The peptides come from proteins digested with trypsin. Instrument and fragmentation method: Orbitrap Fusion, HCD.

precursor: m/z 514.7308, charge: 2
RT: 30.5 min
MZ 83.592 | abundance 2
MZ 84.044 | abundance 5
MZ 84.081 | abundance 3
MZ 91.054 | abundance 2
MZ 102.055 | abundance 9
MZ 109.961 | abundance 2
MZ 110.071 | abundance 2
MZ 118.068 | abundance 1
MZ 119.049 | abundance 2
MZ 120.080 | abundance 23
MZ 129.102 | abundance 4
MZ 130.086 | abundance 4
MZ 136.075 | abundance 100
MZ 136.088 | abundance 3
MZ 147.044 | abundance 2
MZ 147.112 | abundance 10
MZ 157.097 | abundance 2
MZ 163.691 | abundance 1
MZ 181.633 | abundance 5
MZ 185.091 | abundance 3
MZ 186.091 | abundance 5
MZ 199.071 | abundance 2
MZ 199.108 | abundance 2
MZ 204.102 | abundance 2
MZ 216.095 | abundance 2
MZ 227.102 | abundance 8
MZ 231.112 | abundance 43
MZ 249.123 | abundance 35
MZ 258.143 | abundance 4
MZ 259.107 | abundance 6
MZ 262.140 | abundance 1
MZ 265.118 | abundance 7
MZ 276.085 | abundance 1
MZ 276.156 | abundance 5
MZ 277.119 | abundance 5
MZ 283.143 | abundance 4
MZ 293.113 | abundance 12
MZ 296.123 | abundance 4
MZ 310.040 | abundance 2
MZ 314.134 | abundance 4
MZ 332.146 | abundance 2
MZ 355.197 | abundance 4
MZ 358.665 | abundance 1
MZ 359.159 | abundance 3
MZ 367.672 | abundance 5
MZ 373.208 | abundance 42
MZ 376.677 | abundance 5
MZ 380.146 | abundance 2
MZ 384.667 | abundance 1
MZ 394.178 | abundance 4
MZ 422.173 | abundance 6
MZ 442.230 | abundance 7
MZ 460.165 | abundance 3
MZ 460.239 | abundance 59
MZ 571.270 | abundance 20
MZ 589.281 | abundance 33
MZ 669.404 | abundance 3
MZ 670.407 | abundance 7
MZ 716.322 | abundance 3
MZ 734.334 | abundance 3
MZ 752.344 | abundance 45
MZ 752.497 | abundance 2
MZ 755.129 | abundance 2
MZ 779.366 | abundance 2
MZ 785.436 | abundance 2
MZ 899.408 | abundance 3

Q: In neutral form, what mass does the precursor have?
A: The expression (m/z − 1.00728) × 2 evaluates to 1027.447 Da.

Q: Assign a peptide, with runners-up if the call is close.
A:
1. EFYESPEK (confident)

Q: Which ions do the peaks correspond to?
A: {"136.08": "Imm-Y", "460.24": "y(4)", "752.34": "y(6)", "373.21": "y(3)", "249.12": "a(2)", "589.28": "y(5)", "120.08": "Imm-F", "571.27": "y(5)-H2O", "293.11": "int(YE)", "147.11": "y(1)", "102.06": "a(1)", "227.10": "int(PE)", "265.12": "int(YE-CO)", "442.23": "y(4)-H2O", "422.17": "b(3)-H2O", "259.11": "b(2)-H2O", "276.16": "y(2)", "277.12": "b(2)", "84.04": "Imm-E-H2O", "376.68": "y(6)++", "367.67": "y(6)-H2O++", "258.14": "y(2)-H2O", "314.13": "int(ESP)", "129.10": "y(1)-H2O", "296.12": "int(ESP-H2O)", "355.20": "y(3)-H2O", "130.09": "y(1)-NH3", "734.33": "y(6)-H2O", "185.09": "int(SP)", "899.41": "y(7)", "84.08": "Imm-K-NH3", "380.15": "int(YES)", "199.11": "int(PE-CO)", "157.10": "int(SP-CO)"}

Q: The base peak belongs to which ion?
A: At m/z 136.075: Imm-Y, corresponding to the immonium ion of tyrosine.

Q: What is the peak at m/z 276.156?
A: The m/z 276.156 peak is y(2), meaning the last 2 residues (EK), charge 1+.